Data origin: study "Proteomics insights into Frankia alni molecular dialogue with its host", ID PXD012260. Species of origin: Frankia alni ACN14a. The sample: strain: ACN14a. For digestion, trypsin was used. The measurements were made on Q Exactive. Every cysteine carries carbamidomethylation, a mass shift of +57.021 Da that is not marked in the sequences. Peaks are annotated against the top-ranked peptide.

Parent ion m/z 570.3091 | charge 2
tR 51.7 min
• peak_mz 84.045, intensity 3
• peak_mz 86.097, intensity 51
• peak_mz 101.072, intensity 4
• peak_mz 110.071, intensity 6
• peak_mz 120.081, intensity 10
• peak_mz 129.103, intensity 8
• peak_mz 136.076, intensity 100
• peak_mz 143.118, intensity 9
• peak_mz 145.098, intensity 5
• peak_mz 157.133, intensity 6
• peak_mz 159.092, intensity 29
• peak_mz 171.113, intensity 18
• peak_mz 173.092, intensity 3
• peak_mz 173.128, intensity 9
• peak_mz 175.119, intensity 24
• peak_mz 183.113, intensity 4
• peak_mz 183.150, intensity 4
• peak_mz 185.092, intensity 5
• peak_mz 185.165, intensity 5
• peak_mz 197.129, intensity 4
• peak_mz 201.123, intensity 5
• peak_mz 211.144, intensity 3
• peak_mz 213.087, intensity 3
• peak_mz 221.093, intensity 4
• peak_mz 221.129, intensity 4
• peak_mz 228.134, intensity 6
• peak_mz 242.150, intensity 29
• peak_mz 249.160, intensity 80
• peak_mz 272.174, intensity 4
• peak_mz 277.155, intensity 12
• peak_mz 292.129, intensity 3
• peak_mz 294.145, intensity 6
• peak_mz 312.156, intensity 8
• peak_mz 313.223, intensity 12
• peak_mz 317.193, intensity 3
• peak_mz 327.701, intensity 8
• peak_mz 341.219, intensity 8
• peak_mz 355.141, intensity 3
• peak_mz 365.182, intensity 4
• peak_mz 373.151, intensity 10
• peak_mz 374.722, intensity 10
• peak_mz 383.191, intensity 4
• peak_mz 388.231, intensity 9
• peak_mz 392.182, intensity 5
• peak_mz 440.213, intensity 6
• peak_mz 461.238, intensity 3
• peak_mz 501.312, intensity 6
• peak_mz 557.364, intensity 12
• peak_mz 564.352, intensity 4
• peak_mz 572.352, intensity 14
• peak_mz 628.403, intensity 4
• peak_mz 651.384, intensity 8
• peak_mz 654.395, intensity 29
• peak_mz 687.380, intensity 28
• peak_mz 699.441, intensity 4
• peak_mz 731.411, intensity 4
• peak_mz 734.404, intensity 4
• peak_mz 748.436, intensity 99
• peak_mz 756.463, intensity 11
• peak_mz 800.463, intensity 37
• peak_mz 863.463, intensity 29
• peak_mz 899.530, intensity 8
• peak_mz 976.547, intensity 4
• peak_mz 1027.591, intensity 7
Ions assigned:
86.097  imm. L/I
136.076  imm. Y
175.119  y1
185.092  internal PS
213.087  internal DP
249.160  a2
277.155  b2
317.193  y5-H2O^2
374.722  y6^2
392.182  b3
461.238  internal PSYL
564.352  y4
651.384  y5
731.411  y6-NH3
748.436  y6
863.463  y7
976.547  y8
Proposed peptide: YIDPSYLIR
Match confidence: 99%
Intensity explained: 51%
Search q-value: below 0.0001
Species: Frankia alni
Observed mass: 1138.604 Da
Order taken from the database: Y6-I8